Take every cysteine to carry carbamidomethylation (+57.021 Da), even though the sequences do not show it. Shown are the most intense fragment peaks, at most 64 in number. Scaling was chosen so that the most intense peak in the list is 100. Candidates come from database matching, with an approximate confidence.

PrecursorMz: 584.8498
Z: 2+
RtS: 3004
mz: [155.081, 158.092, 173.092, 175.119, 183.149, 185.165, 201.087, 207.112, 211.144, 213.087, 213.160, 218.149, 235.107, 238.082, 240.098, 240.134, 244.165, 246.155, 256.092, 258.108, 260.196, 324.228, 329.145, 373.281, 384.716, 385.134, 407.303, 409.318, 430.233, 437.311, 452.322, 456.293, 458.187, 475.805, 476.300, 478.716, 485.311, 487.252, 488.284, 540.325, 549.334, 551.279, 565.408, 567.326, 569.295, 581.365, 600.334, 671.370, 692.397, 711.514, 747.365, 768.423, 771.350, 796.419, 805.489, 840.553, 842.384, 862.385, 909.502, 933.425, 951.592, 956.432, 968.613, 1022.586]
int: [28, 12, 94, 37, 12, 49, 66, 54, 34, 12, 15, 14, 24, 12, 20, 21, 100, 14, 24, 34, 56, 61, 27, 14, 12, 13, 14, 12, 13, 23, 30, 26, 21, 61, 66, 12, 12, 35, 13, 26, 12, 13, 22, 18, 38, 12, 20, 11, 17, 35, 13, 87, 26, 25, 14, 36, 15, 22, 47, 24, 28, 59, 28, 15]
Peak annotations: 173.09 [a2], 201.09 [b2], 260.20 [y2], 324.23 [internal-PLL], 329.15 [b3], 373.28 [y3], 437.31 [internal-PLLI], 452.32 [internal-KPLL], 458.19 [b4], 475.81 [y8-H2O++], 476.30 [y8-NH3++], 540.33 [y9-H2O++], 549.33 [y9++], 711.51 [y6], 768.42 [a7], 796.42 [b7], 840.55 [y7], 909.50 [b8], 951.59 [y8-NH3], 968.61 [y8], 1022.59 [b9]
Interpretation: AEQEKPLLIK
How sure: 99%
Modifications: none; Chemical formula: C53H93N13O16; Theoretical neutral mass: 1167.6863 Da; Precursor error: -1.1 ppm; Share of listed intensity explained: 46%; From protein: Polyhydroxyalkanoate synthesis repressor PhaR (SPO1294, Q5LTW6); Location: 2-11; Measured neutral mass: 1167.685 Da; Order not fixed by the main ion series: K5-L7
Probably mixed in: AYADGSDLEAR [z=2] - 175.12 [y1], 235.11 [b2], 246.16 [y2], 488.28 [y4], 747.37 [y7], 862.39 [y8], 933.43 [y9]

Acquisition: Organisms in this study: Alteromonas macleodii and Ruegeria pomeroyi DSS-3. Conditions of this sample: strain: DSS-3; material: cells; medium: acetate. The protein sample was treated with trypsin for digestion. Data acquired on Orbitrap Fusion.